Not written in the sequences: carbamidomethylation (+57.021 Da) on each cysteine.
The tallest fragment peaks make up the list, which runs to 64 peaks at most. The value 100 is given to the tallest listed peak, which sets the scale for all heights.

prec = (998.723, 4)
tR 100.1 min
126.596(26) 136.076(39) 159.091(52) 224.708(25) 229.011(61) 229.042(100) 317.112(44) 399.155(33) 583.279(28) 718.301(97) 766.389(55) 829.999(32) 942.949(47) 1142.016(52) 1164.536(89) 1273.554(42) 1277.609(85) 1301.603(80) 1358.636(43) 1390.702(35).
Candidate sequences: {"KAFYQQPDADIIGYVASEEAFVKESKEETPGTEWE": "possible"}
Marked peaks: 718.301 -> y6; 1142.016 -> y20(2+); 1301.603 -> y23(2+); 766.389 -> b6; 1164.536 -> b10; 1277.609 -> b11; 1390.702 -> b12; 136.076 -> imm(Y); 159.091 -> imm(W)

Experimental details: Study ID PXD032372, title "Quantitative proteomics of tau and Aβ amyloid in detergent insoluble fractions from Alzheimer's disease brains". The sample is from Homo sapiens. The sample: material: frontal cortex; clinical group: Alzheimer's disease. Digestion: Lys-N. The mass spectrometer used was Orbitrap Eclipse, with HCD as the fragmentation method.